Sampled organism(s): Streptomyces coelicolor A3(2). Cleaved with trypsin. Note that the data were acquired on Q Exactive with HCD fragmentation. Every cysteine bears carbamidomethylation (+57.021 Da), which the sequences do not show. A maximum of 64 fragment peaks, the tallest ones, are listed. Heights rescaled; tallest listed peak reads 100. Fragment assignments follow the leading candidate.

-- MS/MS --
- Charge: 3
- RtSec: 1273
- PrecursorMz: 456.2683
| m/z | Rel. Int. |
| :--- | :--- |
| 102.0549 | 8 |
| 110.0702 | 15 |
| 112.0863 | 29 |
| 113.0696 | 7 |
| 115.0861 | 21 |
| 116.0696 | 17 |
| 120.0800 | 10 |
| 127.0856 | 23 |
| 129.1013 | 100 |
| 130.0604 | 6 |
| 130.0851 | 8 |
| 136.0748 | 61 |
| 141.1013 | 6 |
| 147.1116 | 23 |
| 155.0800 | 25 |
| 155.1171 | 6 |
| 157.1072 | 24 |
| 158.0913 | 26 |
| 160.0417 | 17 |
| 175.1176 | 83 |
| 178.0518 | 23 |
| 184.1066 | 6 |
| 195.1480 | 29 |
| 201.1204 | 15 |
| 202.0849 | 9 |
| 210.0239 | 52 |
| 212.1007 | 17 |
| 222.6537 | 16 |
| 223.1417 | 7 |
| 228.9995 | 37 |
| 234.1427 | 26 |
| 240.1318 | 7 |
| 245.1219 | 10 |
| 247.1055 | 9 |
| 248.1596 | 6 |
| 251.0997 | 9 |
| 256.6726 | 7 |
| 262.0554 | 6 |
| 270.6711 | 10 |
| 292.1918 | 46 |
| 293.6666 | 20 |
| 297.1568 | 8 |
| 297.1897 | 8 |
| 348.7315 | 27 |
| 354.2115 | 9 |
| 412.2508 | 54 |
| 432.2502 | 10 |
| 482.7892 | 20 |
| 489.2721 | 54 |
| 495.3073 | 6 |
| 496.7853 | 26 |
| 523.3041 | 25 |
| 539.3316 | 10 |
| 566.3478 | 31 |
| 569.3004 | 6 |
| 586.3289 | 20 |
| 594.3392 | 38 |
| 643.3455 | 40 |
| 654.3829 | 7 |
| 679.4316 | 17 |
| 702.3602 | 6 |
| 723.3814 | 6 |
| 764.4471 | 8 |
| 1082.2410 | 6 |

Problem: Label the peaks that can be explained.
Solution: immonium R-NH3 = 112.09 | b2++ = 157.11 | y1-NH3 = 158.09 | y1 = 175.12 | GPG internal = 212.10 | y2-NH3 = 245.12 | b4++ = 270.67 | y6++ = 293.67 | b5-H2O++ = 297.19 | b6-NH3++ = 354.21 | LNAL internal = 412.25 | y4 = 432.25 | y5 = 489.27 | b10++ = 496.79 | b4-NH3 = 523.30 | y6-NH3 = 569.30 | y6 = 586.33 | b5-NH3 = 594.34 | y7 = 643.35 | b7-NH3 = 764.45

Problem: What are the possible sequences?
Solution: RRLNALGPGGLSR - 99%

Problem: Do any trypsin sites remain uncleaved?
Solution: Missed cleavages: 2; C-terminal to R1 and R2.

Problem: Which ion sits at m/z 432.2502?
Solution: m/z: 432.2502 | Ion: y4 | Description: the last 4 residues (GLSR), charge 1+